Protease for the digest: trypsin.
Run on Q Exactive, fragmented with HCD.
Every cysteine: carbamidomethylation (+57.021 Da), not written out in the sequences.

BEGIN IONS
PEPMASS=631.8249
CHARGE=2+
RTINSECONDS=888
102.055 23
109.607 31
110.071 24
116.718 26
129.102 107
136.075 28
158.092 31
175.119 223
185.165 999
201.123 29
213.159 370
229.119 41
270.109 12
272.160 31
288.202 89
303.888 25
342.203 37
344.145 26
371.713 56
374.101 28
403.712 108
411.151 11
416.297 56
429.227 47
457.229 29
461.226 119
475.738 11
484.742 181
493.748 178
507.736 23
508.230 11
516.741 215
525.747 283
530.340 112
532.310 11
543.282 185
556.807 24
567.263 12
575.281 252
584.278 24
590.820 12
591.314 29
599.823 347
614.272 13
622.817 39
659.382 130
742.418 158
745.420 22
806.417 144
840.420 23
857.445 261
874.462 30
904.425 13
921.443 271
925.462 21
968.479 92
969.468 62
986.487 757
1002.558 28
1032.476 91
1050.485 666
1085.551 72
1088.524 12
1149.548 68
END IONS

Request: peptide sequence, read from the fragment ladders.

With m/z 631.8249 and charge 2+, the precursor has a neutral mass of 1261.635 Da.

y ladder, read from the C-terminal end, beginning with water plus a proton (19.018):
y1 175.119: +156.101 = R
y2 288.202: +113.083 = L/I
y3 416.297: +128.095 = K
y4 530.340: +114.043 = N
y5 659.382: +129.042 = E
y6 806.417: +147.035 = M(+15.99)
y7 921.443: +115.026 = D
y8 1050.485: +129.042 = E
y9 1149.548: +99.063 = V
Step from the final y ion to the whole peptide (MH+): 113.09 = L/I

Beginning at a proton (1.007), read the b ions from the N-terminus:
b2 213.159: +212.152 = a gap (could be L/I + V, in either order)
b3 342.203: +129.044 = E
b4 457.229: +115.026 = D
b? 1088.524: +631.295 = an open gap
Interval from the last b ion to the full peptide (MH+ less H2O): 156.11 = R

Record: peptide LVEDM(+15.99)ENKIR, matched; mass 1261.634 Da, calculated. The steps do not tell L from I, so the letters chosen there are not shown by the ladders.

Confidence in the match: near certain
Ion assignments:
y1: 175.119
y2: 288.202
y3: 416.297
y4: 530.340
y5: 659.382
y6: 806.417
y6^2: 403.712
y7: 921.443
y7^2: 461.226
y8: 1050.485
y8^2: 525.747
y9: 1149.548
y9^2: 575.281
b2: 213.159
b3: 342.203
b4: 457.229
b9: 1088.524
y1-17: 158.092
y6-64: 742.418
y6-64^2: 371.713
y7-64: 857.445
y7-17: 904.425
y7-64^2: 429.227
y8-64: 986.487
y8-18: 1032.476
y8-64^2: 493.748
y8-18^2: 516.741
y9-64: 1085.551
y9-64^2: 543.282
a2: 185.165
parent-64^2: 599.823
parent-18^2: 622.817
int(VE-28): 201.123
int(VE): 229.119
int(VED): 344.145
E immonium: 102.055